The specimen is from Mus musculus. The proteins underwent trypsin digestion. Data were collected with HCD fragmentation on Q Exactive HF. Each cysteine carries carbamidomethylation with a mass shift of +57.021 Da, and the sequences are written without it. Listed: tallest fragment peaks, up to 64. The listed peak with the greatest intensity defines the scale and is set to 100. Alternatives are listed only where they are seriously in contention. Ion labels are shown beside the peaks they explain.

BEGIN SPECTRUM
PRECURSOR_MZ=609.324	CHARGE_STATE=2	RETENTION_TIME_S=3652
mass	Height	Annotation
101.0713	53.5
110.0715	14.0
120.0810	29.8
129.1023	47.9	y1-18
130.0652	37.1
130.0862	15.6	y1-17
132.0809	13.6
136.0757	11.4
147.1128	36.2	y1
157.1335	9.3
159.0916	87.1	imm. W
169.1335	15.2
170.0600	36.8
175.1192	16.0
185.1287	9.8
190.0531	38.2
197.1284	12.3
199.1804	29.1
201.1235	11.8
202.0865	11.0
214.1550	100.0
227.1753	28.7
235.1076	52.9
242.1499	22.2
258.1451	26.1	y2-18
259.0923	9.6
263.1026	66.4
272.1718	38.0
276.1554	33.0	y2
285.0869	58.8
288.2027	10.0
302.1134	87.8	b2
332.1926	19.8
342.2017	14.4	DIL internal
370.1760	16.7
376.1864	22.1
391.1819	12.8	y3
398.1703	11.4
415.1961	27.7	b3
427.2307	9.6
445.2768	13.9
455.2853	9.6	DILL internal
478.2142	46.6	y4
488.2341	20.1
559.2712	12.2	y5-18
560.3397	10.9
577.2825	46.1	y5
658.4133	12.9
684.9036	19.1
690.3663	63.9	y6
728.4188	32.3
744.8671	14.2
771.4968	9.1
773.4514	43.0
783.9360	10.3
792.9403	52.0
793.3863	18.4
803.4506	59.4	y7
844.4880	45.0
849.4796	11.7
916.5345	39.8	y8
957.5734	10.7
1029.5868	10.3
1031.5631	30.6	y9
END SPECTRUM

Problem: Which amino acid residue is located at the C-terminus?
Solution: K, lysine.

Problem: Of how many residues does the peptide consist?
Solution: A total of 10 residues.

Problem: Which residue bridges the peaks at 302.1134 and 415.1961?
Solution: Subtraction gives 113.0827, which matches the residue mass of leucine or isoleucine (L/I) (113.0841).

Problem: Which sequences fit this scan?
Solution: WDILLVSDEK
ID confidence: 99%

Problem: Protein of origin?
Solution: Gasdermin-D (Gsdmd, Q9D8T2), residues 228 to 237.

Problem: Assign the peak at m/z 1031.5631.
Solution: m/z 1031.5631, ion y9, the last 9 residues (DILLVSDEK), charge 1+.